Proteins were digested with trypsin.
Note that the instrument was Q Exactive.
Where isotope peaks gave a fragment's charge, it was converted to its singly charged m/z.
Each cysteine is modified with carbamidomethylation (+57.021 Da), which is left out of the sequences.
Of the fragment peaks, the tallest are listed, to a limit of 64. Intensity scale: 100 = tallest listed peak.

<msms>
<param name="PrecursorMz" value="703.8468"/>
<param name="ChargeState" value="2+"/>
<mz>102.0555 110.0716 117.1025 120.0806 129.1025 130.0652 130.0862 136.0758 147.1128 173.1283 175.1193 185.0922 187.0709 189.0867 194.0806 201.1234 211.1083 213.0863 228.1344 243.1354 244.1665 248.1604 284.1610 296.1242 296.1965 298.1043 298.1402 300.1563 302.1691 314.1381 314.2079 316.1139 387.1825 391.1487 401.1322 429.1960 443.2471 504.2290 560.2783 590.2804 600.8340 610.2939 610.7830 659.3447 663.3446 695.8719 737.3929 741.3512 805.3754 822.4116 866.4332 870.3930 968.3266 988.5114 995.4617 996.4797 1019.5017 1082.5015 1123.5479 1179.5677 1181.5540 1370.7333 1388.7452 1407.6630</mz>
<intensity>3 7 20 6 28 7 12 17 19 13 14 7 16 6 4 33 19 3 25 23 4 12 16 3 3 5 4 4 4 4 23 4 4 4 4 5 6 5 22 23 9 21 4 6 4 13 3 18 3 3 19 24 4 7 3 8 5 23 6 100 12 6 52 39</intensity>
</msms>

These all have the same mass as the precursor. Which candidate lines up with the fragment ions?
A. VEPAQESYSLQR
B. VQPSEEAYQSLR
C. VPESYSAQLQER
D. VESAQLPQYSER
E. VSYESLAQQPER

Result: B, VQPSEEAYQSLR.

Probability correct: 0.99
Peak identities:
y10	1179.5677
b2	228.1344
y9	1082.5015
y10 2+	590.2804
y7	866.4332
b2-NH3	211.1083
b7	741.3512
immonium Y	136.0758
y1	175.1193
y8	995.4617
y6	737.3929
immonium E	102.0555